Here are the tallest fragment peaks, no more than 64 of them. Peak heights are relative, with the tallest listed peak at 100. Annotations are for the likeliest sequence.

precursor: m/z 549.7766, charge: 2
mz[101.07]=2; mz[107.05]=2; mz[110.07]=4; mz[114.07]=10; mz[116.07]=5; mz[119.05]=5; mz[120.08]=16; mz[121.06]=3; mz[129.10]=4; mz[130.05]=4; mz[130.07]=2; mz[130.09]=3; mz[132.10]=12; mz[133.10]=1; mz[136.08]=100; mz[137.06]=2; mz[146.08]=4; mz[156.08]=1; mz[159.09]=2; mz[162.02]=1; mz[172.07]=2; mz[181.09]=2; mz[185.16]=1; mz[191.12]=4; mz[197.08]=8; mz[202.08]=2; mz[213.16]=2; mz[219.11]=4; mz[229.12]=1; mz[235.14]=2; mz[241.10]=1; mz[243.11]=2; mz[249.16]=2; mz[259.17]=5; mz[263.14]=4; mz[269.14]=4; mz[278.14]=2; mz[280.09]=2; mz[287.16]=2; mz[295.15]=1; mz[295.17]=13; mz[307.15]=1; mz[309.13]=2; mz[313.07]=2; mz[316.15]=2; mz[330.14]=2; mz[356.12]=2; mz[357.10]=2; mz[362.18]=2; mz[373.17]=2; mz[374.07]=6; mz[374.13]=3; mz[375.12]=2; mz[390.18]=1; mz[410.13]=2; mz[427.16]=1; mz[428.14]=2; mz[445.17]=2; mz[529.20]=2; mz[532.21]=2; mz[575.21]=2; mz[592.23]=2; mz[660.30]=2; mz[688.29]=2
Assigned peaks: y(1) +L at 132.10 | y(2) +Y at 295.17 | b(2) +FA at 219.11 | b(4) +GN at 390.18 | b(6) +SD at 592.23 | b(6)-NH3 at 575.21 | b(7)-NH3 at 688.29 | a(2) at 191.12 | a(4) at 362.18 | internal-GN at 172.07 | internal-LV-CO at 185.16 | internal-NS at 202.08 | internal-LV at 213.16 | internal-DL at 229.12 | internal-VY-CO at 235.14 | internal-AGN at 243.11 | internal-VY at 263.14 | internal-SDL at 316.15 | internal-AGNS at 330.14 | internal-GNSD at 374.13 | immonium F at 120.08 | immonium Y at 136.08
Call: FAGNSDLVYL, probability 98%
Mods: none
Calculated mass: 1097.5393 Da
Backbone bonds with an ion: 5 of 9
Observed mass: 1097.539 Da

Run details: In terms of species, the sample is from Rattus norvegicus. Experimental condition: method: nanoLC-MS/MS, data-dependent acquisition, label-free. Digested with trypsin.